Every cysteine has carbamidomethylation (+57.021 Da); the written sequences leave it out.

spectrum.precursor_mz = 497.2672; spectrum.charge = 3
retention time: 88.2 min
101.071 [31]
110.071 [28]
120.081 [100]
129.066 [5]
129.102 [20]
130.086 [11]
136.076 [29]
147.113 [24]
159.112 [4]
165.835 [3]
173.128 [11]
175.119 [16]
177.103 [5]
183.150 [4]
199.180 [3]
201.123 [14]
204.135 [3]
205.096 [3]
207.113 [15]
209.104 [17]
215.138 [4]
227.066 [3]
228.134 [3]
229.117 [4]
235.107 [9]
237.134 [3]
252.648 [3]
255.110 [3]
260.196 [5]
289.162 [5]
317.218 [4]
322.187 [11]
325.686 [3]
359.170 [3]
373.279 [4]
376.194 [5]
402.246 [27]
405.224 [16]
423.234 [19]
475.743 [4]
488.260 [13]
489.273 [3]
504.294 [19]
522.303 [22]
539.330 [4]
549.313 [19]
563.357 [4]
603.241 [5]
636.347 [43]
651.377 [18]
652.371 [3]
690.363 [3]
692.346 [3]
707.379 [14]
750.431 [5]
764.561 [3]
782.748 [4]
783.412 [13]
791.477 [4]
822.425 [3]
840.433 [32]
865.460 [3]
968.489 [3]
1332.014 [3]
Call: HALTVQGFSFLNR, probability 0.99
PTMs: none
Calculated mass: 1488.7837 Da
Precursor mass error: -2.7 ppm
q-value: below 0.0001
Source protein: General transcription factor IIIC, polypeptide 3 (Gtf3c3, Q3TMP1)
Organism: Mus musculus
Neutral mass: 1488.780 Da
Fragment matches: [(120.081, "imm(F)"), (636.347, "y5"), (840.433, "y7"), (101.071, "imm(Q)"), (110.071, "imm(H)"), (402.246, "y3"), (522.303, "b5"), (549.313, "y4"), (423.234, "b4"), (504.294, "b5-H2O"), (209.104, "b2"), (405.224, "b4-H2O"), (175.119, "y1"), (207.113, "int(FS-CO)"), (707.379, "b7"), (201.123, "int(TV)"), (783.412, "y6"), (173.128, "int(TV-CO)"), (322.187, "b3"), (235.107, "int(FS)"), (289.162, "y2"), (177.103, "int(GF-CO)"), (475.743, "y8-H2O^2"), (215.138, "int(LT)"), (822.425, "y7-H2O"), (690.363, "b7-NH3"), (228.134, "int(VQ)"), (968.489, "y8"), (252.648, "b5-H2O^2"), (205.096, "int(GF)"), (325.686, "b6^2")]

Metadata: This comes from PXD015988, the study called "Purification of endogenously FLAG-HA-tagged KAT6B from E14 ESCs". Sample organism: Mus musculus. Proteins were cut into peptides with trypsin. Peptides were fragmented with HCD and the spectra were recorded on Orbitrap Fusion Lumos.